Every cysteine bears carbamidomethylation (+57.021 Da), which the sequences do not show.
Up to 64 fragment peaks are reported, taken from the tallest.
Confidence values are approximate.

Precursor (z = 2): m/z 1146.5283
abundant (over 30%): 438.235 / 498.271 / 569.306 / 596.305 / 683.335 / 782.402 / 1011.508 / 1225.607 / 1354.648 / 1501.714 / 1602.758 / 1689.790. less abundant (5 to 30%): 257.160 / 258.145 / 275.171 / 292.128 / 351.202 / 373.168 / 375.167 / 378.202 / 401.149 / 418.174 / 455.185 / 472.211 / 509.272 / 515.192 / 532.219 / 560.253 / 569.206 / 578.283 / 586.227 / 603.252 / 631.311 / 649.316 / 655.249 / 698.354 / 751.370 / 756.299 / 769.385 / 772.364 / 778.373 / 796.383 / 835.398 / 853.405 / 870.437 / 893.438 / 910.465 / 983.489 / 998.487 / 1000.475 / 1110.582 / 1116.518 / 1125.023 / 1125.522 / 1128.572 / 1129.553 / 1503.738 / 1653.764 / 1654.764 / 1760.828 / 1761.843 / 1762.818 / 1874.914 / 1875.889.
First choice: [Carbamyl]-MDKNASTFEDVTQVSSAYQK
ID confidence: 80%
Runners-up: MDK[Carbamyl]NASTFEDVTQVSSAYQK, 20%
Protein match: Src substrate cortactin (CTTN, Q14247)
Measured neutral mass: 2291.042 Da
Peak annotations, assuming the first:
y2 +QK 275.171
y3 +Y 438.235
y4 +A 509.272
y5 +S 596.305
y6 +S 683.335
y7 +V 782.402
y8 +Q 910.465
y9 +T 1011.508
y10 +V 1110.582
y11 +D 1225.607
y12 +E 1354.648
y13 +F 1501.714
y13^2 751.370
y14 +T 1602.758
y15 +S 1689.790
y16 +A 1760.828
b3 +[Carbamyl]-MDK 418.174
b4 +N 532.219
b5 +A 603.252
y2-18 257.160
y2-17 258.145
y8-17 893.438
b3-17 401.149
b4-17 515.192
b5-17 586.227
int. YQ 292.128
y16+i 1761.843

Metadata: The sample was obtained from Homo sapiens. Experimental condition: strain: LoVo. The proteins were cleaved with trypsin. Fragmented by HCD.